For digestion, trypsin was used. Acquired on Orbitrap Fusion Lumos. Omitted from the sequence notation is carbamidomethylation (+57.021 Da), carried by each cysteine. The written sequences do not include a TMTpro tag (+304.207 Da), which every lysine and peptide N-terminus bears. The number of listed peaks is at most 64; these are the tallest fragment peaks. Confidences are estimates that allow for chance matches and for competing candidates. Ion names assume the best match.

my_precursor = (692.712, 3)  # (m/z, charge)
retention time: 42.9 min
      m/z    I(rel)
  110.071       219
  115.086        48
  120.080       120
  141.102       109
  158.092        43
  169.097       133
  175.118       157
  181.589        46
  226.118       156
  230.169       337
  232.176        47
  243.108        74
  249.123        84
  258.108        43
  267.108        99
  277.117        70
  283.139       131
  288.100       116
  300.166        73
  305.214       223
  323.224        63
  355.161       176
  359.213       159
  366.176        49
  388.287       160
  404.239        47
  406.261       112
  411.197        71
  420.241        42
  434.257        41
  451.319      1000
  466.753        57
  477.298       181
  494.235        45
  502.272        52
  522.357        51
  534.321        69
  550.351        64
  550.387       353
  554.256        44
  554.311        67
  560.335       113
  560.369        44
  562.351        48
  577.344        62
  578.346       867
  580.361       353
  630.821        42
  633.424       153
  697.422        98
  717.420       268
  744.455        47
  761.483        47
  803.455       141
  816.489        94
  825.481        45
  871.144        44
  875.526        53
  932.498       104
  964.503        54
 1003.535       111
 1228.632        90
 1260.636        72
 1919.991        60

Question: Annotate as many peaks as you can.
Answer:
- 451.319: y1 +K
- 580.361: y2 +E
- 717.420: y3 +H
- 359.213: y3^2
- 816.489: y4 +V
- 406.261: b1 +T
- 477.298: b2 +A
- 578.346: b3 +T
- 803.455: b5 +PQ
- 932.498: b6 +Q[Deamidated]
- 1003.535: b7 +A
- 1260.636: b9 +QE
- 562.351: y2-H2O
- 560.335: b3-H2O
- 550.351: a3
- 226.118: internal-PQ
- 258.108: internal-QQ[Deamidated]
- 267.108: internal-HE
- 355.161: internal-PQQ[Deamidated]
- 366.176: internal-EVH
- 494.235: internal-QEVH
- 554.256: internal-PQQ[Deamidated]AQ
- 110.071: immonium H
- 305.214: whole tag

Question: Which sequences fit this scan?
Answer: TATPQQ[Deamidated]AQEVHEK 95%

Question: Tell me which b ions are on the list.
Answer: b1, b2, b3, b5, b6, b7 and b9.